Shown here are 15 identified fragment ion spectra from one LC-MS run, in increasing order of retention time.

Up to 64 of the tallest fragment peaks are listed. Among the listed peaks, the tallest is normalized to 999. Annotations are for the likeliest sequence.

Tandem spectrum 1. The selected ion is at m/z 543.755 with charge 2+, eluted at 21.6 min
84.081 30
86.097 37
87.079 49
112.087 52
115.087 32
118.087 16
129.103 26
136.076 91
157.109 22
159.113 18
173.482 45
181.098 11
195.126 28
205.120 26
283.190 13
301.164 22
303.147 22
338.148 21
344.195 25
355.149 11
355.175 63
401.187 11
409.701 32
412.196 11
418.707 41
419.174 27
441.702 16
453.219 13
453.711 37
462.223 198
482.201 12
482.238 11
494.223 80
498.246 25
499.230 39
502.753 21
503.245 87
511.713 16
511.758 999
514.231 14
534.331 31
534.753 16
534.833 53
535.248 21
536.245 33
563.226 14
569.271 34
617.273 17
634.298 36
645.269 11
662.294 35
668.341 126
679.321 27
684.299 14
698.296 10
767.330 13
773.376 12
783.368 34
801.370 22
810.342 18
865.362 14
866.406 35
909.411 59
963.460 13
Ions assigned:
112.087  Imm-R-NH3
118.087  y1
136.076  Imm-Y
205.120  y2
344.195  y3-NH3
355.175  b3-CH4SO
412.196  b4-CH4SO
419.174  b3
441.702  b7 2+
499.230  b5-CH4SO
511.758  precursor-CH4SO 2+
534.753  precursor-H2O 2+
535.248  precursor-NH3 2+
563.226  b5
662.294  b6-CH4SO
668.341  y6
783.368  y7
865.362  b7-NH3
866.406  y8-CH4SO
Peptide matches:
* RM[Oxidation]DGSYRSV (good, 90%)
PTMs: oxidation on M2 | Species: Homo sapiens

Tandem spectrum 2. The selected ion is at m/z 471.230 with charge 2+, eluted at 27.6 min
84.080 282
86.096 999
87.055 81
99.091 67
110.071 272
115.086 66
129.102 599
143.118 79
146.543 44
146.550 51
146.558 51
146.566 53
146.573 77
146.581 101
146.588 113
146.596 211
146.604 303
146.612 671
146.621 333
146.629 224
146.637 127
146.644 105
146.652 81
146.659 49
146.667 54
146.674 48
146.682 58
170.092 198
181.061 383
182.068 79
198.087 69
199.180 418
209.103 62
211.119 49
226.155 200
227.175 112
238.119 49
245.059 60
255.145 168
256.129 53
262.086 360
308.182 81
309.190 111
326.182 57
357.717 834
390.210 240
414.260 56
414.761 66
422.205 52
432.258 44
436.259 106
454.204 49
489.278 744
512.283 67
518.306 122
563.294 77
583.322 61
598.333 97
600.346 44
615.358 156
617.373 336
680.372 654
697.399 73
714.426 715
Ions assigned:
87.055  a1
110.071  Imm-H
198.087  b2-CH4SO
245.059  b2-NH3
255.145  y2
262.086  b2
326.182  y3
512.283  y5
583.322  y6
680.372  y7
Peptide matches:
* NM[Oxidation]PASVAHV (good, 90%)
PTMs: oxidation on M2 | Species: Homo sapiens

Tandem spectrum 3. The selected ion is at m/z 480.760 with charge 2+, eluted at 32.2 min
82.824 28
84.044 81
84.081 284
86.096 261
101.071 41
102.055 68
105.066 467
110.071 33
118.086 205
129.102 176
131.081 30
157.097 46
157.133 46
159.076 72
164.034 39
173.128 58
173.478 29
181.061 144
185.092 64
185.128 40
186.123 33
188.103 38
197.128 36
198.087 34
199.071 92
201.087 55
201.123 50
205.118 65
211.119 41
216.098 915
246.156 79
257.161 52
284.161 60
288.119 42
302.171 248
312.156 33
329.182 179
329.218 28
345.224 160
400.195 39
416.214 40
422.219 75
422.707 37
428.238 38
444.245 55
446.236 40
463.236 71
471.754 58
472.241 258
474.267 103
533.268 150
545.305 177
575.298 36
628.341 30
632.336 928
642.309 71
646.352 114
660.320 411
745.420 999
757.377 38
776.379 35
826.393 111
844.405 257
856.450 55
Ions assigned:
84.044  Imm-E-H2O
86.096  Imm-L/I
101.071  Imm-Q
102.055  Imm-E
118.086  y1
131.081  int SA-CO
159.076  int SA
173.128  int IS-CO
188.103  a2
198.087  b2-H2O
199.071  b2-NH3
201.087  int AE
201.123  int IS
216.098  b2
257.161  y2-NH3
288.119  int SAE
312.156  b3-NH3
329.182  b3
345.224  y3
416.214  b4
422.219  b8 2+
428.238  y8-H2O 2+
471.754  precursor-H2O 2+
472.241  precursor-NH3 2+
474.267  y4
545.305  y5
632.336  y6
745.420  y7
856.450  y8-NH3
Peptide matches:
* SQISAEARV (firm, 99%)
PTMs: none | Species: Homo sapiens

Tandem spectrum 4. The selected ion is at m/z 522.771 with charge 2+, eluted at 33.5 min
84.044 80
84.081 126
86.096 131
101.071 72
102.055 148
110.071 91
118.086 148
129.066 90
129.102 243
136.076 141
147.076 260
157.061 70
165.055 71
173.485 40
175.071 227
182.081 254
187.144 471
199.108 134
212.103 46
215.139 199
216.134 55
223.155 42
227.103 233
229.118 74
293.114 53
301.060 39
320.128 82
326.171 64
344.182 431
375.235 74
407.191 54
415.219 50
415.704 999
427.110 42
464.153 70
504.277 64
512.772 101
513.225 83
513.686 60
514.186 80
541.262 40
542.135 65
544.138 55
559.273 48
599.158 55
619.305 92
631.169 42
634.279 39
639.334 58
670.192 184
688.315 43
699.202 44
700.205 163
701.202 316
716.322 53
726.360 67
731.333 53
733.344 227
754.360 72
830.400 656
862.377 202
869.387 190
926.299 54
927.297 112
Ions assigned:
84.044  Imm-E-H2O
86.096  Imm-L/I
102.055  Imm-E
118.086  y1
187.144  a2
215.139  b2
375.235  y3
407.191  y7-NH3 2+
415.704  y7 2+
504.277  y4
541.262  b5
619.305  y5
716.322  y6-NH3
733.344  y6
830.400  y7
Peptide matches:
* TLPNDETRV (firm, 99%)
PTMs: none | Species: Homo sapiens
Likely interfering peptide: SSDDSKLEY (2+, m/z 522.23): b2 175.071, y1 182.081, y5 639.334, y6 754.360, b8 862.377, y7 869.387

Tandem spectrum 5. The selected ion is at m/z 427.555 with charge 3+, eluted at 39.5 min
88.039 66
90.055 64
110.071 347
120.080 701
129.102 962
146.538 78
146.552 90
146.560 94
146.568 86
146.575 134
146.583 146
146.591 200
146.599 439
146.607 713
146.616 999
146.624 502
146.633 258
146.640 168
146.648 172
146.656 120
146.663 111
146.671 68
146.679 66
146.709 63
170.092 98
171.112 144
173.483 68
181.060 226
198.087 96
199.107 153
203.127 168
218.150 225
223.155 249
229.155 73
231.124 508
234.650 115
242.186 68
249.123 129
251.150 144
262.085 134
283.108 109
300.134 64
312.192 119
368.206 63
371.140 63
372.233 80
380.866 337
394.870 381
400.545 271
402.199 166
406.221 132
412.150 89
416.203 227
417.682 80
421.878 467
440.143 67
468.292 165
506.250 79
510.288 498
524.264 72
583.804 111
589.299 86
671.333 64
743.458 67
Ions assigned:
90.055  y1
110.071  Imm-H
120.080  Imm-F
198.087  b2-CH4SO
218.150  y2
234.650  y4 2+
262.085  b2
372.233  y6 2+
406.221  precursor-CH4SO 3+
421.878  precursor-NH3 3+
468.292  y4
510.288  y8 2+
583.804  y9 2+
743.458  y6
Peptide matches:
* NM[Oxidation]FEFKHIKA (firm, 99%)
PTMs: oxidation on M2 | Species: Homo sapiens

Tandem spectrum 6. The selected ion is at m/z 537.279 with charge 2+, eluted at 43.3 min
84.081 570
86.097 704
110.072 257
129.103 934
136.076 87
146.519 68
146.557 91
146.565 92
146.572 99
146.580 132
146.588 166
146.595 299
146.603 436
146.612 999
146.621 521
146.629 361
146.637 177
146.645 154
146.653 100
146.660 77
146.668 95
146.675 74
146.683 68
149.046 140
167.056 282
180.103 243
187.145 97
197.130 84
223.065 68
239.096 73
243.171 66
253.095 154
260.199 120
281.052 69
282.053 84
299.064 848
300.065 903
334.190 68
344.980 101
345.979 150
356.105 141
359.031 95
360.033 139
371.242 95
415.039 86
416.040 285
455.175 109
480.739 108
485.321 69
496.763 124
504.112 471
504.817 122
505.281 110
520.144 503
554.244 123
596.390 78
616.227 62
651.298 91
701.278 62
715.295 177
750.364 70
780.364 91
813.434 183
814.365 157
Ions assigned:
84.081  Imm-K-NH3
86.097  Imm-L/I
110.072  Imm-H
197.130  b2-CH4SO
243.171  y2-NH3
260.199  y2
334.190  b3-CH4SO
480.739  y8 2+
505.281  precursor-CH4SO 2+
616.227  b5
651.298  b6-CH4SO
715.295  b6
750.364  b7-CH4SO
813.434  y7
814.365  b7
Peptide matches:
* IM[Oxidation]HDCVVKL (good, 90%)
PTMs: oxidation on M2

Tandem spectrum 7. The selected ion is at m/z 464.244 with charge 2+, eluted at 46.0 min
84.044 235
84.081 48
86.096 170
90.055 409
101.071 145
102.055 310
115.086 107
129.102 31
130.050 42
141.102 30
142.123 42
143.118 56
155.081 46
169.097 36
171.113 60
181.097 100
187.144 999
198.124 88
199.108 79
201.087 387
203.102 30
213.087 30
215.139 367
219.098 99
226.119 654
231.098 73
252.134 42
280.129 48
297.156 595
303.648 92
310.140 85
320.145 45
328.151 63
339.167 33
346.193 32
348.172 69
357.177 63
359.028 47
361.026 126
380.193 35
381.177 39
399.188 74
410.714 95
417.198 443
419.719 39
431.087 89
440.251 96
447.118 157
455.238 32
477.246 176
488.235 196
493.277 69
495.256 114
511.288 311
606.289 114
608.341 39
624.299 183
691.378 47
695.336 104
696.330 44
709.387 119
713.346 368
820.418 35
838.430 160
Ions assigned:
84.044  Imm-E-H2O
86.096  Imm-L/I
90.055  y1
101.071  Imm-Q
102.055  Imm-E
141.102  int AP-CO
169.097  int AP
171.113  int PT-CO
181.097  int PT-H2O
187.144  a2
198.124  int PQ-CO
199.108  int PT
201.087  y2-H2O
203.102  int TE-CO
213.087  int TE-H2O
215.139  b2
219.098  y2
226.119  int PQ
231.098  int TE
297.156  int PQA
310.140  int PTE-H2O
320.145  y3
328.151  int PTE
399.188  y4-H2O
417.198  y4
440.251  b4
455.238  precursor-H2O 2+
488.235  y5
493.277  b5-H2O
495.256  int PQAPT
511.288  b5
608.341  b6
624.299  int PQAPTE
691.378  b7-H2O
695.336  y7-H2O
709.387  b7
713.346  y7
820.418  b8-H2O
838.430  b8
Peptide matches:
* TLPQAPTEA (firm, 99%)
PTMs: none | Species: Homo sapiens

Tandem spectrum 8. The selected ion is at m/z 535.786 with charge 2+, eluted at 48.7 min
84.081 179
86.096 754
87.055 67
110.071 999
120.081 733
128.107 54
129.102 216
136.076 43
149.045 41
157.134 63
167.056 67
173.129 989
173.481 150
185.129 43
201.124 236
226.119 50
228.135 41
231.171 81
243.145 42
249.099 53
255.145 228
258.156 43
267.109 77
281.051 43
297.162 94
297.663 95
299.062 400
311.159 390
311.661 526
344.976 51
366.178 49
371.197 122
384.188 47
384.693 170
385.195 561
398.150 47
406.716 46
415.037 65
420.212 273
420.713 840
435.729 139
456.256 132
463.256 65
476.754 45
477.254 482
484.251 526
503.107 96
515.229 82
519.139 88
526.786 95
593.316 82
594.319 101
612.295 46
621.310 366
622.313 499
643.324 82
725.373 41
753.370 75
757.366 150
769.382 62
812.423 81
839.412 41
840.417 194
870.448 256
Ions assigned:
84.081  Imm-K-NH3
86.096  Imm-L/I
87.055  Imm-N
110.071  Imm-H
173.129  a2
201.124  b2
255.145  y2
366.178  y3-H2O
384.188  y3
398.150  int MEH
435.729  y7 2+
515.229  y4
526.786  precursor-H2O 2+
643.324  y5
757.366  y6
870.448  y7
Peptide matches:
* SILNKMEHV (firm, 99%)
PTMs: none | Species: Homo sapiens

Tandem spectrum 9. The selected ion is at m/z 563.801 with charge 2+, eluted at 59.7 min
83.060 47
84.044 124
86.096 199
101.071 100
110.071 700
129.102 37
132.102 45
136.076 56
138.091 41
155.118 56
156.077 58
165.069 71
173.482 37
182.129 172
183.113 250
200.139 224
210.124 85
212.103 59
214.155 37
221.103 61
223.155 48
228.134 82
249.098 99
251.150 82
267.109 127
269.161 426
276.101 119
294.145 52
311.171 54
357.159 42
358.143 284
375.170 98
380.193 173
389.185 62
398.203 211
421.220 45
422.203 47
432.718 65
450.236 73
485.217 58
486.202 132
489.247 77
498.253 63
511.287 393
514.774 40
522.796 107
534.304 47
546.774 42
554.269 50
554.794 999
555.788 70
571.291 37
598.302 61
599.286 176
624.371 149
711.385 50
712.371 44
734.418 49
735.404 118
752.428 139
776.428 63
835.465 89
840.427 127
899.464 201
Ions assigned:
84.044  Imm-E-H2O
86.096  Imm-L/I
101.071  a1
110.071  Imm-H
132.102  y1
200.139  a2
210.124  b2-H2O
228.134  b2
249.098  int EH-H2O
251.150  y2-H2O
267.109  int EH
269.161  y2
276.101  int M[Oxidation]Q
311.171  b3-CH4SO
357.159  b3-H2O
358.143  b3-NH3
375.170  b3
380.193  y3-H2O
389.185  int M[Oxidation]QI
398.203  y3
450.236  y7 2+
485.217  b4-H2O
486.202  b4-NH3
489.247  b8-H2O 2+
498.253  b8 2+
511.287  y4
554.794  precursor-H2O 2+
598.302  b5-H2O
599.286  b5-NH3
624.371  y5
711.385  b6-H2O
712.371  b6-NH3
734.418  y6-H2O
735.404  y6-NH3
752.428  y6
835.465  y7-CH4SO
840.427  b7-H2O
899.464  y7
Peptide matches:
* QVM[Oxidation]QIIEHL (firm, 99%)
PTMs: oxidation on M3 | Species: Homo sapiens

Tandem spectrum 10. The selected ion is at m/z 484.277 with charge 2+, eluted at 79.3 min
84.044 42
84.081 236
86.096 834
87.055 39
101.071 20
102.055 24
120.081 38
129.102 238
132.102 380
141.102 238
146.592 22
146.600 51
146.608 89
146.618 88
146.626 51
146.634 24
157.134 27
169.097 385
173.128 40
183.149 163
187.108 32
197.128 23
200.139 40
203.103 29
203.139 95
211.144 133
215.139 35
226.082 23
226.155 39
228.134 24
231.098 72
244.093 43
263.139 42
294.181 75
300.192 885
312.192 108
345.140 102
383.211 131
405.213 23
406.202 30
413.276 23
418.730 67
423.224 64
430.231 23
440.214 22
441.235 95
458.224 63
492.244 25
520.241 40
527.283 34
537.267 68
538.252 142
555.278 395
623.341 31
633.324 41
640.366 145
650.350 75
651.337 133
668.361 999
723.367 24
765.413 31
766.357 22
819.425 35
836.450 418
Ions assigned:
84.044  Imm-E-H2O
86.096  Imm-L/I
87.055  Imm-N
102.055  Imm-E
132.102  y1
141.102  int PA-CO
169.097  int PA
183.149  a2
197.128  int LT-H2O
200.139  int NI-CO
203.103  int TE-CO
203.139  y2
211.144  b2
215.139  int LT
226.082  int EN-H2O
228.134  int NI
231.098  int TE
244.093  int EN
294.181  b3-H2O
300.192  y3
312.192  b3
345.140  int TEN
413.276  y4
423.224  b4-H2O
441.235  b4
458.224  int LTEN
527.283  a5
537.267  b5-H2O
538.252  b5-NH3
555.278  b5
640.366  a6
650.350  b6-H2O
651.337  b6-NH3
668.361  b6
765.413  b7
819.425  b8-NH3
836.450  b8
Peptide matches:
* PLTENIPAI (firm, 99%)
PTMs: none | Species: Homo sapiens

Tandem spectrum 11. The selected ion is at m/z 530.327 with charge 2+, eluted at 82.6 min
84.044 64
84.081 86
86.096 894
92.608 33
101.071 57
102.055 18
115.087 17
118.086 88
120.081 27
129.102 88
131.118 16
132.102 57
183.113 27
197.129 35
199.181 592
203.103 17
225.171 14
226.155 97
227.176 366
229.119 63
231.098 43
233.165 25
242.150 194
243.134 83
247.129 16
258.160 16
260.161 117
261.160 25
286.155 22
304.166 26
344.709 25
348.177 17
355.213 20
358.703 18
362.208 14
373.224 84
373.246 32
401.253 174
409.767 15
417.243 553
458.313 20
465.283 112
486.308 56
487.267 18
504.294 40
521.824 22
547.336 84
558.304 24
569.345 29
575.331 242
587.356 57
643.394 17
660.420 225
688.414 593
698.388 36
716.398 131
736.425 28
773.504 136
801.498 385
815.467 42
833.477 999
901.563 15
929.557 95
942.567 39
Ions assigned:
84.044  Imm-E-H2O
84.081  Imm-K-NH3
86.096  Imm-L/I
102.055  Imm-E
120.081  Imm-F
132.102  y1
226.155  b2
227.176  y2-H2O
355.213  b3-H2O
358.703  b6 2+
362.208  int FLT
373.224  b3
458.313  a4
486.308  b4
569.345  b5-H2O
587.356  b5
698.388  b6-H2O
716.398  b6
815.467  b7
Peptide matches:
* PKFLTEVLL (good, 90%)
PTMs: none

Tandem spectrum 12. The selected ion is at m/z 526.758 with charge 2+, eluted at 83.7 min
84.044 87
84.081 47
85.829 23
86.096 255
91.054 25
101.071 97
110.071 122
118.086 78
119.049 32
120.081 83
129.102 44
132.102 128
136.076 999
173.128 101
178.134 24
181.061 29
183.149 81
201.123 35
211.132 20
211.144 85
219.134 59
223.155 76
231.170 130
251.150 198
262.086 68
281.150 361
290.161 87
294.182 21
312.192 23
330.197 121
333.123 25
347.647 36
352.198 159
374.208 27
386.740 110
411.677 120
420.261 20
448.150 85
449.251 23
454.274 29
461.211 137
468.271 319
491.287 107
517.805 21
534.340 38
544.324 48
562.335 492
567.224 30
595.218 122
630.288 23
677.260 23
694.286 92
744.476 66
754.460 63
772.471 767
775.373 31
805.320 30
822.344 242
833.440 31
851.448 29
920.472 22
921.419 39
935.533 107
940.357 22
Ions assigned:
84.044  Imm-Q-NH3
86.096  Imm-L/I
101.071  Imm-Q
120.081  Imm-F
132.102  y1
231.170  y2
262.086  b2
333.123  b3
448.150  b4
567.224  a5
595.218  b5
630.288  b6-CH4SO
677.260  b6-NH3
694.286  b6
805.320  b7-NH3
822.344  b7
921.419  b8
Peptide matches:
* NM[Oxidation]ADFVQVL (firm, 99%)
PTMs: oxidation on M2 | Species: Homo sapiens
Likely interfering peptide: HLTPLPLYV (2+, m/z 526.81): y1 118.086, b2 251.150, y2 281.150, b3 352.198, b4 449.251, y4 491.287, b5 562.335, b7 772.471, b8 935.533

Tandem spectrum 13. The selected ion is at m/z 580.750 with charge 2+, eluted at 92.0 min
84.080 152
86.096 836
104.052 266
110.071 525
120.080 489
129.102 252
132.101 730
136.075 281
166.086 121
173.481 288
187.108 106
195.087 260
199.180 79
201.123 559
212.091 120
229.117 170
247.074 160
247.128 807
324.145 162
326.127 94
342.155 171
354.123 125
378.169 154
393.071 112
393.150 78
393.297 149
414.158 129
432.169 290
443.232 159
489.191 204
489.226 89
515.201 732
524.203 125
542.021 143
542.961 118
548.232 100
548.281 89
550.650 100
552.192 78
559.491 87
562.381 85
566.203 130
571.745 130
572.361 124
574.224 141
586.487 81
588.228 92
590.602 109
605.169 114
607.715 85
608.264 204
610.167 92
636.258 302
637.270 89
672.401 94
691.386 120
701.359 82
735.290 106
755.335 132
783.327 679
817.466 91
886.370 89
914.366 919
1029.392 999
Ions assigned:
86.096  Imm-L/I
104.052  Imm-M
110.071  Imm-H
120.080  Imm-F
132.101  y1
136.075  Imm-Y
195.087  int HG
229.117  y2-H2O
247.074  int MD
247.128  y2
326.127  int MHG
342.155  int HGF
378.169  y3
414.158  b3-H2O
432.169  b3
489.191  b4
489.226  int HGFF
515.201  b8 2+
571.745  precursor-H2O 2+
608.264  a5
636.258  b5
755.335  a6
783.327  b6
886.370  a7
914.366  b7
1029.392  b8
Peptide matches:
* YMHGFFMDI (firm, 99%)
PTMs: none | Species: Homo sapiens

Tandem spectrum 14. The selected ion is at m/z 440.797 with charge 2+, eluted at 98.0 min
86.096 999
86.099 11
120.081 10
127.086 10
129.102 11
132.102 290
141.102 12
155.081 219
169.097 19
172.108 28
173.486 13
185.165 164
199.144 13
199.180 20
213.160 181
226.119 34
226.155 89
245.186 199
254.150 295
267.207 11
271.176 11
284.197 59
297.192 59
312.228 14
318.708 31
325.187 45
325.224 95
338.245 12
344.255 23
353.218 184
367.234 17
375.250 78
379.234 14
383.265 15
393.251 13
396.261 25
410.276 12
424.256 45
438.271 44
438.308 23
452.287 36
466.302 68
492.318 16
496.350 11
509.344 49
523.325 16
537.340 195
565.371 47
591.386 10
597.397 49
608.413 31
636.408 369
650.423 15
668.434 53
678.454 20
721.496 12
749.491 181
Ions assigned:
86.096  Imm-L/I
127.086  int PG-CO
132.102  y1
141.102  int AP-CO
155.081  int PG
169.097  int AP
185.165  a2
199.144  int VV
213.160  b2
226.119  int APG
245.186  y2
254.150  int PGV
284.197  b3
312.228  int VVL
325.187  int APGV
344.255  y3
353.218  int PGVV
410.276  a5
438.271  b5
466.302  int PGVVL
509.344  a6
537.340  b6
597.397  y6
608.413  a7
636.408  b7
668.434  y7
721.496  a8
749.491  b8
Peptide matches:
* VLAPGVVLI (firm, 99%)
PTMs: none | Species: Homo sapiens

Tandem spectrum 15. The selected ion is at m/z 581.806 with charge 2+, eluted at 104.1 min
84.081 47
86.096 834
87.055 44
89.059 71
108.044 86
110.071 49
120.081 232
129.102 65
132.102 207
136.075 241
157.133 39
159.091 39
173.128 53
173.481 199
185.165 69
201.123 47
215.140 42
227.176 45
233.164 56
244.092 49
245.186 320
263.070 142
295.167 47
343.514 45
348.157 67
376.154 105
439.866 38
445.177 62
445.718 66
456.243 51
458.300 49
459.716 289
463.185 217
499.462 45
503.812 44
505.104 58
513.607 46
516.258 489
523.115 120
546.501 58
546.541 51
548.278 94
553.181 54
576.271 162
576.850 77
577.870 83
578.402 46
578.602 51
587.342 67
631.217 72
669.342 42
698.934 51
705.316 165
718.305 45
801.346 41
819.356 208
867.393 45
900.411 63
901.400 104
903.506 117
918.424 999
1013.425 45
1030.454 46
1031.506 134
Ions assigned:
86.096  Imm-L/I
87.055  Imm-N
132.102  y1
173.128  a2
201.123  b2
227.176  y2-H2O
244.092  int EN
245.186  y2
263.070  int M[Oxidation]D
348.157  b3
376.154  int LM[Oxidation]D
445.177  b4-H2O
456.243  int IENV
458.300  y4
463.185  b4
548.278  a5
576.271  b5
587.342  y5
705.316  b6
801.346  b7-H2O
819.356  b7
900.411  b8-H2O
901.400  b8-NH3
918.424  b8
1031.506  b9
Peptide matches:
* SLM[Oxidation]DIENVIL (firm, 99%)
PTMs: oxidation on M3 | Species: Homo sapiens

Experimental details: Species sampled: Homo sapiens. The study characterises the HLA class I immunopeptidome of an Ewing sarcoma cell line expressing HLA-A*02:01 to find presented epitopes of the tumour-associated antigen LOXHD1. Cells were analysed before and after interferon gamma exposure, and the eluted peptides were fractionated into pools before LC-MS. Experimental condition: run type: fraction series; strain: SK-N-MC expressing HLA-A*02:01; material: cells; health: Ewing sarcoma; treatment: interferon gamma; dose: 100 IU/mL; time: 24 h; extract: HLA class I peptides (bb7.2 immunoprecipitation); fraction: 1. Was there a digestion step? No, the peptides were measured without protease treatment. Precursors were fragmented using HCD; instrument: Orbitrap Fusion.